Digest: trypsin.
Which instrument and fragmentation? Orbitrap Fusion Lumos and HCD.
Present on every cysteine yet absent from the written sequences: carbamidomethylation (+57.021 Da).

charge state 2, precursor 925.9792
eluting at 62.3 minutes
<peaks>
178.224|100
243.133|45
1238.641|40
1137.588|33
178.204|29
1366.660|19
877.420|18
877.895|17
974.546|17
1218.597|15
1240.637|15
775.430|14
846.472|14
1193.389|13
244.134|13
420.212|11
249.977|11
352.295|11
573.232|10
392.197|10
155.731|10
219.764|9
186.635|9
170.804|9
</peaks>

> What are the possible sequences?
LELEQTYQAK(gg)LDSAK
Est. probability: 0.95

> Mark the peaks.
420.212: y4+, 775.430: y6+, 846.472: y7+, 974.546: y8+, 1137.588: y9+, 1238.641: y10+, 243.133: b2+, 877.420: b7+

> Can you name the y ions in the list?
y4, y6, y7, y8, y9 and y10.

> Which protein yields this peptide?
Lamin-B2 (LMNB2, Q03252), residues 276 to 290.

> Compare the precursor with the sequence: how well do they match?
The m/z should be 925.9784 in theory, so the error is +0.9 ppm.

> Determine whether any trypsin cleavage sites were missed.
No missed cleavages.